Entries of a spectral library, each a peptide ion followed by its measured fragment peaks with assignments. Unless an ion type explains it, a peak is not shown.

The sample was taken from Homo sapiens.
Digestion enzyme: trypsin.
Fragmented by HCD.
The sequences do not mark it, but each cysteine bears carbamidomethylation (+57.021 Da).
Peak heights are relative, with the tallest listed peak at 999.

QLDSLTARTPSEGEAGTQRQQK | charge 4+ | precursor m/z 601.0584
101.07,97 (a1)|102.06,145 (imm E)|129.07,111 (internal AG)|129.10,416 (y1-18)
130.09,195 (y1-17)|141.07,81 (internal GT-18)|147.11,310 (y1)|159.08,68 (internal GT)
173.13,100 (internal SL-28)|175.07,147 (internal DS-28)|201.12,80 (internal SL)|203.07,91 (internal DS)
214.16,237 (a2)|224.14,132 (b2-18)|225.12,222 (b2-17)|339.17,88 (b3-18)
340.15,93 (b3-17)|423.23,103 (y7^2+)|427.18,153 (b4-17)|458.75,236 (y8^2+)
551.78,122 (y10^2+)|581.96,136 (y16^3+)|582.30,212 (y16^3+ isotope)|596.55,487 (p-18^4+)
596.81,999 (p-17^4+)|597.06,743 (p-17^4+ isotope)|615.65,548 (y17^3+)|653.34,137 (y18^3+)
669.84,84 (b13-18^2+)|670.34,103 (b13-18^2+ isotope)|682.35,153 (y19^3+)|687.39,89 (y5)
708.35,103 (y13^2+)|720.69,321 (y20^3+)|734.36,159 (b14-18^2+)|845.46,169 (y7)
916.50,108 (y8)
How sure: near certain, 99%

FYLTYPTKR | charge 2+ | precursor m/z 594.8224
120.08,320 (imm F)|136.08,420 (imm Y)|175.12,118 (y1)|187.14,28 (internal LT-28)
197.13,11 (internal LT-18)|215.14,44 (internal LT)|237.12,24 (internal TY-28)|249.16,46 (internal YL-28)
265.12,10 (internal TY)|277.15,33 (internal YL)|283.14,970 (a2)|303.21,12 (y2)
311.14,597 (b2)|327.20,31 (internal PTK)|332.69,43 (y5^2+)|360.19,68 (internal YLT-18)
378.20,32 (internal YLT)|383.22,34 (y6^2+)|424.22,72 (b3)|430.75,42 (y7-18^2+)
439.76,224 (y7^2+)|483.30,13 (y4-18)|484.29,55 (y4-17)|501.31,595 (y4)
507.26,83 (b4-18)|512.28,38 (y8-18^2+)|521.29,104 (y8^2+)|525.27,39 (b4)
585.82,57 (p-18^2+)|647.35,25 (y5-17)|664.38,478 (y5)|670.32,11 (b5-18)
747.42,16 (y6-18)|748.40,22 (y6-17)|765.42,954 (y6)|860.50,52 (y7-18)
861.48,33 (y7-17)|878.51,999 (y7)|1041.57,102 (y8)
How sure: near certain, 99%

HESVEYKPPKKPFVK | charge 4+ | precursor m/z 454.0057
110.07,248 (imm H)|129.10,999 (y1-18)|130.09,103 (y1-17)|136.08,142 (imm Y)
147.11,123 (y1)|217.13,73 (internal PF-28)|226.15,133 (internal KP)|239.11,66 (a2)
245.13,189 (internal PF)|245.65,206 (y4^2+)|246.18,128 (y2)|249.10,44 (b2-18)
267.11,275 (b2)|292.17,98 (internal YK)|309.70,45 (y5^2+)|314.20,34 (y8^3+)
323.21,266 (internal KPP)|336.13,60 (b3-18)|344.20,79 (internal PFV)|354.14,135 (b3)
354.25,34 (internal PKK)|393.25,76 (y3)|411.26,57 (y10^3+)|422.27,83 (y7^2+)
435.20,134 (b4-18)|441.91,161 (b11^3+)|449.75,34 (p-17^4+)|450.00,54 (p-17^4+ isotope)
451.30,339 (internal KPPK)|470.80,472 (y8^2+)|485.73,48 (b8^2+)|490.30,548 (y4)
523.28,55 (b13^3+)|554.26,41 (a5)|564.24,47 (b5-18)|582.25,296 (b5)
598.30,70 (b10^2+)|616.38,42 (y10^2+)|618.40,59 (y5)|680.90,73 (y11^2+)
697.44,44 (internal PKKPFV)|717.32,69 (a6)|727.30,49 (b6-18)|745.31,143 (b6)
843.54,93 (y7)|873.41,47 (b7)|940.60,107 (y8)
How sure: near certain, 99%

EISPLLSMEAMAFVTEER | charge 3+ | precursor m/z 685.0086
120.08,380 (imm F)|175.12,159 (y1)|183.15,89 (internal PL-28)|191.12,56 (internal AF-28)
203.09,75 (internal AM)|211.15,122 (internal PL)|215.14,336 (a2)|219.08,69 (internal SM)
219.11,57 (internal AF)|225.13,71 (b2-18)|243.14,166 (b2)|261.09,65 (internal ME)
298.18,105 (internal ISP)|304.16,315 (y2)|312.16,137 (b3-18)|324.23,84 (internal PLL)
332.13,32 (internal MEA)|348.13,99 (internal SME)|409.21,116 (b4-18)|411.26,119 (internal ISPL)
419.16,67 (internal SMEA)|433.21,187 (y3)|517.23,33 (y4-17)|522.30,169 (b5-18)
534.26,840 (y4)|540.31,55 (b5)|633.33,739 (y5)|653.40,106 (b6)
671.35,126 (internal PLLSME)|722.42,112 (b7-18)|740.42,72 (b7)|780.39,999 (y6)
851.43,733 (y7)|871.46,74 (b8)|982.48,405 (y8)|1000.52,79 (b9)
1053.52,297 (y9)|1071.55,190 (b10)|1182.55,120 (y10)|1400.63,70 (y12)
How sure: near certain, 99%